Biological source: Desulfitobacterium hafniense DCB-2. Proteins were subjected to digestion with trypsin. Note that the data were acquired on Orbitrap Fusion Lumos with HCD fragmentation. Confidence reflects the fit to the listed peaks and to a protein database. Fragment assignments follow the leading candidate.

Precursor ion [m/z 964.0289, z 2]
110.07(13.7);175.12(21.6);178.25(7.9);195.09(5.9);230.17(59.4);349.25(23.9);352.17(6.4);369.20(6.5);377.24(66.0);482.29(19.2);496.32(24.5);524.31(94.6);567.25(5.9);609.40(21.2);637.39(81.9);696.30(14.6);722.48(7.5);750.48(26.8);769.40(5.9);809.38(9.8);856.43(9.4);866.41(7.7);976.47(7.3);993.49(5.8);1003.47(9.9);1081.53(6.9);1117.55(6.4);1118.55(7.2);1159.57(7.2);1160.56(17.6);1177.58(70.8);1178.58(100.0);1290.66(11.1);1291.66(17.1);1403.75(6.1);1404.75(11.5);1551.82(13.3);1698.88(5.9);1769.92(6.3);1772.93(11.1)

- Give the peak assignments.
  110.07 immonium H, 175.12 y1, 195.09 int. GH, 230.17 tag ion, 349.25 a1, 352.17 y3-NH3, 369.20 y3, 377.24 b1, 482.29 y4, 496.32 a2, 524.31 b2, 567.25 int. PSHSSA, 609.40 a3, 637.39 b3, 722.48 a4, 750.48 b4, 769.40 y7, 856.43 y8, 976.47 y9-NH3, 993.49 y9, 1159.57 y11-H2O, 1160.56 y11-NH3, 1177.58 y11, 1178.58 y11 13C, 1290.66 y12, 1291.66 y12 13C, 1403.75 y13

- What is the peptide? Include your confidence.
  (tmt)-FFLIPSHSSAEIGHR (prob. 99%)

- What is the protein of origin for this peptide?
  Nicotinate-nucleotide--dimethylbenzimidazole phosphoribosyltransferase (cobT, B8G2F3), residues 301 to 315.